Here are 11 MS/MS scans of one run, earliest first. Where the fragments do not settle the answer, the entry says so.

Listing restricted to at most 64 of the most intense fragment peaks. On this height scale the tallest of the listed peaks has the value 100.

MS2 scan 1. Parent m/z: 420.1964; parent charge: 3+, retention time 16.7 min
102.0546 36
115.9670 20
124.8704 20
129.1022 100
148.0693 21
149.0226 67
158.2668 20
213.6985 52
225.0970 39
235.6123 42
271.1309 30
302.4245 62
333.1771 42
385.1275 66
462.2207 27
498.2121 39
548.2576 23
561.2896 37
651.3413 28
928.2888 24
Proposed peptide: SHC[+57.0215]IAEVEKDA
Match confidence: almost certain, 99%
Also possible: none in contention
Mods: carbamidomethylation on C3; Precursor error: +1.1 ppm; Residues whose order the peaks leave open: S1-H2, A5-E6, K9-A11
Peak assignments:
333.1771  y3
462.2207  y4
561.2896  y5
225.0970  b2
385.1275  b3
498.2121  b4
102.0546  imm(E)

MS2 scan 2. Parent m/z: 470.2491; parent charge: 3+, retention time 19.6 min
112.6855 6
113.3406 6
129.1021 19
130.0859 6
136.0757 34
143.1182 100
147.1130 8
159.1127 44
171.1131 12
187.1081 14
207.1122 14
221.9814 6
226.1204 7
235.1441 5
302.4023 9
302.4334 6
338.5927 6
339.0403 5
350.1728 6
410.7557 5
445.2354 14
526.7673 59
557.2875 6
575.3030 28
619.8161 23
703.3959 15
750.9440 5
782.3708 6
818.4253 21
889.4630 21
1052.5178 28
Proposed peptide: GLSVYADKPETTK
Match confidence: almost certain, 99%
Also possible: none in contention
Mods: none; Precursor error: +0.6 ppm; Residues whose order the peaks leave open: G1-L2, S3-V4, P9-T12
Peak assignments:
147.1130  y1
575.3030  y5
703.3959  y6
818.4253  y7
889.4630  y8
445.2354  y8++
1052.5178  y9
526.7673  y9++
619.8161  y11++
171.1131  b2
129.1021  y1-H2O
130.0859  y1-NH3
557.2875  y5-H2O
143.1182  a2
159.1127  internal-SV-CO
187.1081  internal-SV
350.1728  internal-SVY
136.0757  imm(Y)

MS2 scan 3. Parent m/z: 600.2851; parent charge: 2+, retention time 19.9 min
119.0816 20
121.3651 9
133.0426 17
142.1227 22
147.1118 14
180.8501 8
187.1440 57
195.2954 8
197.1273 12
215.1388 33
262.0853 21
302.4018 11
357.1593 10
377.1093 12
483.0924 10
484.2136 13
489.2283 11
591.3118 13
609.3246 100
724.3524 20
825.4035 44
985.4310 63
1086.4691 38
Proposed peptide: ITC[+57.0215]TDPTTYK
Match confidence: almost certain, 99%
Also possible: none in contention
Mods: carbamidomethylation on C3; Precursor error: +1.4 ppm; Residues whose order the peaks leave open: P6-Y9
Peak assignments:
147.1118  y1
609.3246  y5
724.3524  y6
825.4035  y7
985.4310  y8
1086.4691  y9
215.1388  b2
591.3118  y5-H2O
484.2136  y8-H2O++
197.1273  b2-H2O
357.1593  b3-H2O
187.1440  a2
262.0853  internal-TC[+57.0215]
133.0426  imm(C(cam))

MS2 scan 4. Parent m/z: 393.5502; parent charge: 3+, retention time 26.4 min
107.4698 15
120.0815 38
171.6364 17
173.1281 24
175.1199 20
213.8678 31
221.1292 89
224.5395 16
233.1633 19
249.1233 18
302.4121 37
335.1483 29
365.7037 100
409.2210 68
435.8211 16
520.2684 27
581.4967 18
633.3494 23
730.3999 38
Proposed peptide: TFISPIK[+57.0215]C[+57.0215]R
Match confidence: highly likely, 90%
Also possible: none in contention
Mods: carbamidomethylation on K7 and carbamidomethylation on C8; Precursor error: +0.9 ppm; Residues whose order the peaks leave open: T1-F2
Peak assignments:
175.1199  y1
335.1483  y2
520.2684  y3
633.3494  y4
730.3999  y5
365.7037  y5++
409.2210  y6++
249.1233  b2
221.1292  a2
120.0815  imm(F)

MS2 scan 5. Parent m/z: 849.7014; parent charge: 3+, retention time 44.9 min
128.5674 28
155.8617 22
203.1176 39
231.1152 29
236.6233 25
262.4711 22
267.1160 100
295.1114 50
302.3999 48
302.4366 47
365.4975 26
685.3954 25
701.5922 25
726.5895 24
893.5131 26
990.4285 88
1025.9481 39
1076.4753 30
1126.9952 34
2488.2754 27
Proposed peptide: not identified

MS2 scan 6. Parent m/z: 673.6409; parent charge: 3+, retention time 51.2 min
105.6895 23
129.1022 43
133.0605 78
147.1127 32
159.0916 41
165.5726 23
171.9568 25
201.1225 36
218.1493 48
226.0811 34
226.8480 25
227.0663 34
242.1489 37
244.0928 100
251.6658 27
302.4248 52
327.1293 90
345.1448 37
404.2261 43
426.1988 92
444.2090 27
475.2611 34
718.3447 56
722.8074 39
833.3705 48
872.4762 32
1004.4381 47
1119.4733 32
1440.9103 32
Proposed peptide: DQTVIQNTDGNN[+0.9840]NEAWAK
Match confidence: highly likely, 85%
Also possible: DQTVIQNTDGN[+0.9840]NNEAWAK - less likely, 10%; DQTVIQNTDGNNN[+0.9840]EAWAK - less likely, 5%
The site of the modification is ambiguous.
Mods: deamidation on N12; Precursor error: +1.6 ppm; Residues whose order the peaks leave open: D1-Q2, I5-T8, G10-N11, N13-E14
Peak assignments (first sequence):
147.1127  y1
218.1493  y2
404.2261  y3
475.2611  y4
718.3447  y6
833.3705  y7
1004.4381  y9
1119.4733  y10
244.0928  b2
345.1448  b3
444.2090  b4
129.1022  y1-H2O
201.1225  y2-NH3
722.8074  y13-H2O++
226.0811  b2-H2O
227.0663  b2-NH3
327.1293  b3-H2O
426.1988  b4-H2O
242.1489  internal-IQ
159.0916  imm(W)

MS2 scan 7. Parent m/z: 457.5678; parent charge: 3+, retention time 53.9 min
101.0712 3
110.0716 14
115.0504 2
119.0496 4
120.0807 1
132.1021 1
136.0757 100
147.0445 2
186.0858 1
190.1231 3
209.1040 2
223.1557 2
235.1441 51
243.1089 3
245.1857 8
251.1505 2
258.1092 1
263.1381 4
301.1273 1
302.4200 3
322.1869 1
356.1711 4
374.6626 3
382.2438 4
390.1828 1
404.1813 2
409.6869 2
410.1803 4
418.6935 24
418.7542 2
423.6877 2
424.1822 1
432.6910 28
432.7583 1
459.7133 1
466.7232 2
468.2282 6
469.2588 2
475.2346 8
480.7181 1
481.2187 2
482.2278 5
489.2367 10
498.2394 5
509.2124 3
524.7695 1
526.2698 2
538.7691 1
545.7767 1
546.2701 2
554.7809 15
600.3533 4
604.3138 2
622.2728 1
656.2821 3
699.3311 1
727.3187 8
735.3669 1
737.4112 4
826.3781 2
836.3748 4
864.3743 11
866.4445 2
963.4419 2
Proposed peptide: YVGGQEHFAHLL
Match confidence: almost certain, 99%
Also possible: none in contention
Mods: none; Precursor error: +2.7 ppm; Residues whose order the peaks leave open: G4-Q5
Peak assignments:
132.1021  y1
245.1857  y2
382.2438  y3
600.3533  y5
737.4112  y6
866.4445  y7
526.2698  y9++
554.7809  y10++
604.3138  y11++
263.1381  b2
459.7133  b8++
545.7767  y10-H2O++
546.2701  y10-NH3++
235.1441  a2
115.0504  internal-GG
186.0858  internal-GQ
209.1040  internal-AH
223.1557  internal-HL-CO
243.1089  internal-GGQ
251.1505  internal-HL
258.1092  internal-QE
322.1869  internal-AHL
356.1711  internal-HFA
469.2588  internal-FAHL
101.0712  imm(Q)
110.0716  imm(H)
120.0807  imm(F)
136.0757  imm(Y)

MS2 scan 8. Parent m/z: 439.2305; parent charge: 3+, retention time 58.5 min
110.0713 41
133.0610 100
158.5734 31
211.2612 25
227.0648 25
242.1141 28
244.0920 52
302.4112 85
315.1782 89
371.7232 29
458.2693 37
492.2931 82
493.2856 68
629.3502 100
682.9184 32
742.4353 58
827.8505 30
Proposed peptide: DQSATALHFLGR
Match confidence: highly likely, 90%
Also possible: none in contention
Mods: none; Precursor error: +1.2 ppm; Residues whose order the peaks leave open: D1-Q2, A4-A6, F9-R12
Peak assignments:
492.2931  y4
629.3502  y5
315.1782  y5++
742.4353  y6
371.7232  y6++
493.2856  y9++
244.0920  b2
227.0648  b2-NH3
110.0713  imm(H)

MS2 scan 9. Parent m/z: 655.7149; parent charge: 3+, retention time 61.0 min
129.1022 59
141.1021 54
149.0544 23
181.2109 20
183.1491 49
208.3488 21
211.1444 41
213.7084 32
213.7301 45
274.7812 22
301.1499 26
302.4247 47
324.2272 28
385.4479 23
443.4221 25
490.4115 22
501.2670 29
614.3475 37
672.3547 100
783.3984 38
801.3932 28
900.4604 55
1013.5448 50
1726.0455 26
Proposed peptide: K[+57.0215]DTVIKPLLVEPEGLEK
Match confidence: less likely, 15%
Also possible: KD[+57.0215]TVIKPLLVEPEGLEK - less likely, 15%; [+57.0215]-KDTVIKPLLVEPEGLEK - less likely, 5%
The site of the modification is ambiguous.
Peak assignments (first sequence):
672.3547  y6
801.3932  y7
900.4604  y8
1013.5448  y9
301.1499  b2
501.2670  b4
614.3475  b5
129.1022  y1-H2O
183.1491  internal-PL-CO
211.1444  internal-PL
324.2272  internal-PLL

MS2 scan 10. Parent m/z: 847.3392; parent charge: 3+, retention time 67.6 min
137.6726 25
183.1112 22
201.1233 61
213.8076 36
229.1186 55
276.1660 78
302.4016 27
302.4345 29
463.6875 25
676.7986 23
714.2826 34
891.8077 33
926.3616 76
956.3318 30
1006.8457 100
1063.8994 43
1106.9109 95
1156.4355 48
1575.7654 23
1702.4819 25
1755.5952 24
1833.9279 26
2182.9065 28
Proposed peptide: EVVSLTEAC[+57.0215]C[+57.0215]AEGADPDC[+57.0215]YDTR plus a sodium ion in place of a proton (+21.982 Da), site not determined
Match confidence: about even, 40%
Also possible: none in contention
Peak assignments:
276.1660  y2
714.2826  y5
926.3616  y7
463.6875  y7++
891.8077  y15++
956.3318  y16++
1006.8457  y17++
1106.9109  y19++
1156.4355  y20++
229.1186  b2
201.1233  a2

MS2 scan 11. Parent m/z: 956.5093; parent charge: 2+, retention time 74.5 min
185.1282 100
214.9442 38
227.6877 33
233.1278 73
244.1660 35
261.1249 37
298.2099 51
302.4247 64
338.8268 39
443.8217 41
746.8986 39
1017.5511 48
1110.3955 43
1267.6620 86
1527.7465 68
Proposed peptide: ALLSPYSYSTTAVVTNPK
Match confidence: highly likely, 90%
Also possible: none in contention
Mods: none; Precursor error: +2.7 ppm; Residues whose order the peaks leave open: A1-L2, P5-Y6, S7-Y8, S9-N16, P17-K18
Peak assignments:
244.1660  y2
1017.5511  y10
1267.6620  y12
1527.7465  y14
185.1282  b2
298.2099  b3
233.1278  internal-PY-CO
261.1249  internal-PY

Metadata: The sample originates from Homo sapiens. Recorded for this sample: material: synovial fluid. Enzyme: trypsin. Which instrument and fragmentation? Q Exactive HF-X and HCD.